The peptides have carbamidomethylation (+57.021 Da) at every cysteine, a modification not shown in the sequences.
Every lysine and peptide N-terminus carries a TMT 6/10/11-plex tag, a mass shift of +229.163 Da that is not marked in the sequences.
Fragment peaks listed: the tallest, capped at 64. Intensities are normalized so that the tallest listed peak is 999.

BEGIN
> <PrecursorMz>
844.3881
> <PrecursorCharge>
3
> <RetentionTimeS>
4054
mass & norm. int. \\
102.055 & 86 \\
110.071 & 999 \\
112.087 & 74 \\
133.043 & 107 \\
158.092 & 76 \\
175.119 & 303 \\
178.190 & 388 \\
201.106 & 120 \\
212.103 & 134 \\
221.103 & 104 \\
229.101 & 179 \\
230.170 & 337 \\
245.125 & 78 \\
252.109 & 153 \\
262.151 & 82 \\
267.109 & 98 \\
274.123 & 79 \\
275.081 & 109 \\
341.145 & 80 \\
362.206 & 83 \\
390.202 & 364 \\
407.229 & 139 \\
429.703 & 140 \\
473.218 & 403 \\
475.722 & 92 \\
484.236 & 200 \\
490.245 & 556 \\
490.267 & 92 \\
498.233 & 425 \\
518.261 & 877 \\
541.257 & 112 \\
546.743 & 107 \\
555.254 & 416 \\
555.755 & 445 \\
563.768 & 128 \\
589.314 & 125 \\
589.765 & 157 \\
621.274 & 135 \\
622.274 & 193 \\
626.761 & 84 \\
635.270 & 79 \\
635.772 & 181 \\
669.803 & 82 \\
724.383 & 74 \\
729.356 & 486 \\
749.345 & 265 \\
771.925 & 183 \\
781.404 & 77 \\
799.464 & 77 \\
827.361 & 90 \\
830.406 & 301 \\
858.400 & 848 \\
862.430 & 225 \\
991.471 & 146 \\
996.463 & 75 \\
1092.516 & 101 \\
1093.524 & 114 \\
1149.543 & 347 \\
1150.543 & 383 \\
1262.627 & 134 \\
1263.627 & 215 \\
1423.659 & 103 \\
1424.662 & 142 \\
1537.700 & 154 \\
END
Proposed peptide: CQPNEHNCLGTELCVPMSR
Estimated confidence: almost certain
Not ruled out: -
Error: +1.4 ppm
Bonds covered: 16 of 18
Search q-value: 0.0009
Measured neutral mass: 2530.142 Da
Order taken from the database: P3-N4, P16-M17
Annotated peaks:
m/z 102.055: E immonium
m/z 110.071: H immonium
m/z 112.087: R-NH3 immonium
m/z 133.043: C(cam) immonium
m/z 158.092: y1-NH3
m/z 175.119: y1
m/z 201.106: int(PM-CO)
m/z 212.103: int(PN)
m/z 229.101: int(PM)
m/z 230.170: intact tag
m/z 245.125: y2-NH3
m/z 252.109: int(HN)
m/z 262.151: y2
m/z 267.109: int(EH)
m/z 274.123: int(CL)
m/z 275.081: int(NC)
m/z 341.145: int(PNE)
m/z 362.206: a1
m/z 390.202: b1
m/z 473.218: y4-NH3
m/z 490.245: y4
m/z 490.267: a2
m/z 498.233: b6++
m/z 518.261: b2
m/z 546.743: b7-NH3++
m/z 555.254: b7++
m/z 555.755: b7++ iso1
m/z 589.314: y5
m/z 626.761: b8-NH3++
m/z 635.270: b8++
m/z 729.356: b4
m/z 749.345: y6
m/z 830.406: a5
m/z 858.400: b5
m/z 862.430: y7
m/z 991.471: y8
m/z 1092.516: y9
m/z 1093.524: y9 iso1
m/z 1149.543: y10
m/z 1150.543: y10 iso1
m/z 1262.627: y11

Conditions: Material from Homo sapiens was analysed. The peptides result from digestion with trypsin. Instrument used: Q Exactive. Fragmentation used: HCD.